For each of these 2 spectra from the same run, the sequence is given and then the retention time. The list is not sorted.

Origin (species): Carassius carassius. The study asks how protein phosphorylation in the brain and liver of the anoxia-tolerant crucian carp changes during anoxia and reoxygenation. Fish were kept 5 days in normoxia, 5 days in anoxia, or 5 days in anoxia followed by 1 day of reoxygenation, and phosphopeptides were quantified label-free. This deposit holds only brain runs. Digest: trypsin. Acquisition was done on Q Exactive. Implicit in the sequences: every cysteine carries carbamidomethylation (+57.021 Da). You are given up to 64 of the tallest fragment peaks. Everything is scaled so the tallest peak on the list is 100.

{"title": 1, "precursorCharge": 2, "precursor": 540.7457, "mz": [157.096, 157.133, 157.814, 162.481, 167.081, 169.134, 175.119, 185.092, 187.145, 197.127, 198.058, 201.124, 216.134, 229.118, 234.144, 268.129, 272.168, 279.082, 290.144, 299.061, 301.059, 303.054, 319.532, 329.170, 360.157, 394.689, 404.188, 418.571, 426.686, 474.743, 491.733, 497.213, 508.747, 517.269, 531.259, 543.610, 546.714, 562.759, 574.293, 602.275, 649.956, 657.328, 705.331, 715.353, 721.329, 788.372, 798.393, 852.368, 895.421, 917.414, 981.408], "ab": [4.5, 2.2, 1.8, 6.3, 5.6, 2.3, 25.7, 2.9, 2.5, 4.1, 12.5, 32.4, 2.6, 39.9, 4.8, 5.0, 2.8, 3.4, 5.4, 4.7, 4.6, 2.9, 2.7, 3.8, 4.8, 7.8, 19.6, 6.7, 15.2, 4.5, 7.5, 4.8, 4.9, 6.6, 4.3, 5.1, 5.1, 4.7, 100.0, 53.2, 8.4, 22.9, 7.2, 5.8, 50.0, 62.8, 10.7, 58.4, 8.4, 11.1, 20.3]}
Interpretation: VEMM[Oxidation]GLNDR - confident
What each peak is: 175.12 is y1, 201.12 is a2, 229.12 is b2, 279.08 is int. MM[Oxidation], 290.14 is y2, 360.16 is b3, 394.69 is y7-CH4SO(2+), 404.19 is y3, 426.69 is y7(2+), 508.75 is parent-CH4SO(2+), 517.27 is y4, 574.29 is y5, 657.33 is y6-CH4SO, 721.33 is y6, 788.37 is y7-CH4SO, 852.37 is y7, 917.41 is y8-CH4SO, 981.41 is y8
Elution time: 30.0 minutes

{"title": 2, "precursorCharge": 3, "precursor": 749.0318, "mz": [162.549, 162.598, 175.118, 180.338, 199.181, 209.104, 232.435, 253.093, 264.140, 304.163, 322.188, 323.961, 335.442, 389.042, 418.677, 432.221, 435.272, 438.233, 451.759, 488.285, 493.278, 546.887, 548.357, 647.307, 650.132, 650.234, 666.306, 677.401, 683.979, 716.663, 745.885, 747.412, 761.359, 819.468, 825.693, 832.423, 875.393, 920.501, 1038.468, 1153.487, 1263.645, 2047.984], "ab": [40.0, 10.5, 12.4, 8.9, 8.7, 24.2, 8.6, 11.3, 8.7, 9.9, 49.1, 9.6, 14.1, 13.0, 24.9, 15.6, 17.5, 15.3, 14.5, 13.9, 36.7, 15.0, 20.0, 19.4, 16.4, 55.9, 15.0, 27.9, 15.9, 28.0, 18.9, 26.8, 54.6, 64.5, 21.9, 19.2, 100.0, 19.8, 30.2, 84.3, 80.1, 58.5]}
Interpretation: AHLILEAATTADYNNNTQER - confident
What each peak is: 175.12 is y1, 209.10 is b2, 304.16 is y2, 322.19 is b3, 432.22 is y3, 435.27 is b4, 451.76 is b9-H2O(2+), 548.36 is b5, 647.31 is y5, 677.40 is b6, 761.36 is y6, 819.47 is b8, 875.39 is y7, 1038.47 is y8, 1153.49 is y9
Elution time: 60.5 minutes